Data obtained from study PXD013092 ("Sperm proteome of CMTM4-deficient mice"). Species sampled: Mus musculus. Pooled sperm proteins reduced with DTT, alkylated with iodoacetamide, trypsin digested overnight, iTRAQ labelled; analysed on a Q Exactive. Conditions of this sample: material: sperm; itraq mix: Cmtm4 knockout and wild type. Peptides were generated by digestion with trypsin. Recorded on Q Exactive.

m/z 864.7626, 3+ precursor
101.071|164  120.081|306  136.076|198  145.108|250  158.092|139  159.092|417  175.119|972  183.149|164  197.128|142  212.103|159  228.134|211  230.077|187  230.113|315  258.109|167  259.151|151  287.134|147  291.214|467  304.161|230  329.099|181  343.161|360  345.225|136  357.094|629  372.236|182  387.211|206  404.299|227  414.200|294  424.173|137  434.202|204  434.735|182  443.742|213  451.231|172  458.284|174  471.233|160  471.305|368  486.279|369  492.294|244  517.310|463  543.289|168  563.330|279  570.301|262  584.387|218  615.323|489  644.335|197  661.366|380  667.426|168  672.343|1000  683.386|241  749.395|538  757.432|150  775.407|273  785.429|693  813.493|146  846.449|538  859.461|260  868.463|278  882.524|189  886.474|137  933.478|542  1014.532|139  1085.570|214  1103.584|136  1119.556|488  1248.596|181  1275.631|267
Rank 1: [+144.1021]-QNVEGITQAMQEWSANPLFER (0.99)
Monoisotopic mass: 2591.2560 Da
Error: +3.8 ppm
Explained intensity: 57%
Bonds covered: 17 of 20
Measured neutral mass: 2591.266 Da
Fragment matches: b5 at 672.34 | y1 at 175.12 | b6 at 785.43 | y8 at 933.48 | y7 at 846.45 | b4 at 615.32 | y9 at 1119.56 | Imm-W at 159.09 | y5 at 661.37 | b3 at 486.28 | int(NVE) at 343.16 | int(TQ) at 230.11 | Imm-F at 120.08 | b7-H2O at 868.46 | y6 at 775.41 | whole tag at 145.11 | y2 at 304.16 | b9 at 1085.57 | b2 at 387.21 | y3-NH3 at 434.20 | y5-NH3 at 644.34 | y10 at 1248.60 | a3 at 458.28 | y3 at 451.23 | int(QE) at 258.11 | Imm-Q at 101.07 | int(NP) at 212.10 | a6 at 757.43 | y2-NH3 at 287.13 | b8 at 1014.53 | y1-NH3 at 158.09 | b7 at 886.47